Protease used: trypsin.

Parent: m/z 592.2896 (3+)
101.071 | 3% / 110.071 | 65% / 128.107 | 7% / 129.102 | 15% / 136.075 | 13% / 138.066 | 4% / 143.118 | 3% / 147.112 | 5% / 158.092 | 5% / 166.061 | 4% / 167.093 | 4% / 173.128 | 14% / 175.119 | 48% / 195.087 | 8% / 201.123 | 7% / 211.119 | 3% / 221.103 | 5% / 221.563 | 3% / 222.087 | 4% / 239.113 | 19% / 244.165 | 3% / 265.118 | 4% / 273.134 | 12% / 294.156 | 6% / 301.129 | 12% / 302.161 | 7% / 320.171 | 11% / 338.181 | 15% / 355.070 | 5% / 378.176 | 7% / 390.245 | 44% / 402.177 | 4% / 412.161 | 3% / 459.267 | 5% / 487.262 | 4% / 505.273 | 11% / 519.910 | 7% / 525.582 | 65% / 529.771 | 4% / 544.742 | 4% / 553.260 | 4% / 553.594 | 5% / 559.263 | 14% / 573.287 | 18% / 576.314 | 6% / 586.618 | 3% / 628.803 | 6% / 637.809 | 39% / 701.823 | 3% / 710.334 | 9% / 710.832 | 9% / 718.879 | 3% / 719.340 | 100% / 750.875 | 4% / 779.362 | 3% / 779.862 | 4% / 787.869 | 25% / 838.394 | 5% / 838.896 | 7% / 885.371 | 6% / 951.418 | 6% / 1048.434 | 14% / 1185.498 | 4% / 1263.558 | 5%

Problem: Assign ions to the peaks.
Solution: imm H 110.071, imm Y 136.075, y1-NH3 158.092, a2 173.128, y1 175.119, b2 201.123, internal-TH-CO 211.119, internal-TH-H2O 221.103, internal-TH 239.113, internal-HY-CO 273.134, internal-HY 301.129, b3-H2O 320.171, b3 338.181, y3 390.245, internal-THY 402.177, y4-H2O 487.262, y4 505.273, y12^3+ 525.582, y8^2+ 529.771, y13^3+ 559.263, y9^2+ 573.287, y10-H2O^2+ 628.803, y10^2+ 637.809, y11-H2O^2+ 710.334, y11-NH3^2+ 710.832, y11^2+ 719.340, y12-NH3^2+ 779.362, y12-NH3^2+ isotope 779.862, y12^2+ 787.869, y13^2+ 838.394, y13^2+ isotope 838.896, b8 951.418

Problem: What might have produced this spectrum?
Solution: VTHYESAYYRDSKR
Assignment confidence: 99%